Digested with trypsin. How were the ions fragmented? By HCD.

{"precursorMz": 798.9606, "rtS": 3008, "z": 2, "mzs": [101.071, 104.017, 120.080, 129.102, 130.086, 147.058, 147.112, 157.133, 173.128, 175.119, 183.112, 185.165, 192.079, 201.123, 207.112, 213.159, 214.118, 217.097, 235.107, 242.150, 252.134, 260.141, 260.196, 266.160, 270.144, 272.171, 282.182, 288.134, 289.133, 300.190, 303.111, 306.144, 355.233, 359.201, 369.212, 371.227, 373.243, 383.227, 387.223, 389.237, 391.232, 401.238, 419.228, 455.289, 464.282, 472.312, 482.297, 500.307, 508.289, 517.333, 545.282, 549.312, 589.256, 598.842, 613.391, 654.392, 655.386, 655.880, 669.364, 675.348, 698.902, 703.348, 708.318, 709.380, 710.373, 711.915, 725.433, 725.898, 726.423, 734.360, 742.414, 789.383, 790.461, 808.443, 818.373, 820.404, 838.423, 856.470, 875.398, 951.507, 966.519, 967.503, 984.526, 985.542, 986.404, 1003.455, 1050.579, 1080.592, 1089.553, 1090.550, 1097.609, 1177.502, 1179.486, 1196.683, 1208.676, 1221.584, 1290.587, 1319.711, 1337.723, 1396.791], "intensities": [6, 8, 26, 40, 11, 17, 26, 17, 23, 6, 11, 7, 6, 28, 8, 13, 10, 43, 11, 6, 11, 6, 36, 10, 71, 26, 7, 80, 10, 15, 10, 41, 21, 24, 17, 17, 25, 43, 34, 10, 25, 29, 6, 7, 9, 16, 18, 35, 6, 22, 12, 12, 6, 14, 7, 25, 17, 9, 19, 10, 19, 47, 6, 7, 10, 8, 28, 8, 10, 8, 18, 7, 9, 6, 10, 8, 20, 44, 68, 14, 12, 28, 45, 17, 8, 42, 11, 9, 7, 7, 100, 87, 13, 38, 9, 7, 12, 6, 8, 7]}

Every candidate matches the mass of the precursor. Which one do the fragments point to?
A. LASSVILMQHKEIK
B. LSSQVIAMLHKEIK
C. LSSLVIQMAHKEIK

C: LSSLVIQMAHKEIK. Matches among the b and y ions: 11 for A, 15 for B and 24 for C.

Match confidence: 0.99
Fragment ions: Q immonium = 101.071 | y1-H2O = 129.102 | y1-NH3 = 130.086 | y1 = 147.112 | a2 = 173.128 | b2-H2O = 183.112 | LV-CO internal = 185.165 | b2 = 201.123 | LV internal = 213.159 | IQ internal = 242.150 | y2 = 260.196 | HK internal = 266.160 | b3-H2O = 270.144 | SLV-H2O internal = 282.182 | SLV internal = 300.190 | y3-H2O = 371.227 | a4 = 373.243 | b4-H2O = 383.227 | SSLV internal = 387.223 | y3 = 389.237 | b4 = 401.238 | a5 = 472.312 | b5-H2O = 482.297 | b5 = 500.307 | HKEI internal = 508.289 | y4 = 517.333 | y9^2+ = 549.312 | y10^2+ = 598.842 | b6 = 613.391 | y5 = 654.392 | y11^2+ = 655.386 | b12^2+ = 669.364 | y12^2+ = 698.902 | y6 = 725.433 | y13^2+ = 742.414 | y7 = 856.470 | y8-H2O = 966.519 | y8-NH3 = 967.503 | y8 = 984.526 | b10 = 1080.592 | y9 = 1097.609 | y10 = 1196.683 | b11 = 1208.676 | b12-H2O = 1319.711 | b12 = 1337.723 | y12 = 1396.791